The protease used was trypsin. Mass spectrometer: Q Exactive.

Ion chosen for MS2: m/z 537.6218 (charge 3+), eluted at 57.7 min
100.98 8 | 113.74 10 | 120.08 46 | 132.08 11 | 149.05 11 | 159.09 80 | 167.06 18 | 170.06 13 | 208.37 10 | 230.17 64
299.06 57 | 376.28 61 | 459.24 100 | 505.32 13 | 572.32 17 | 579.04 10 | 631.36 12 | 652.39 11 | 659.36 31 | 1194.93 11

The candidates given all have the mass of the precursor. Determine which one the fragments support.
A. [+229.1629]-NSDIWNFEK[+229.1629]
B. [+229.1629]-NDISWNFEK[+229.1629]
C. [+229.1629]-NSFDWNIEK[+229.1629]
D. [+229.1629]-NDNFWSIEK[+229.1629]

Pick B, [+229.1629]-NDISWNFEK[+229.1629]. Ion matches (b and y): 4 for A, 6 for B, 2 for C and 3 for D.

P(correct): 0.99
Peaks accounted for: 376.28 = y1; 505.32 = y2; 652.39 = y3; 459.24 = b2; 572.32 = b3; 659.36 = b4; 631.36 = a4; 120.08 = F immonium; 159.09 = W immonium; 230.17 = whole tag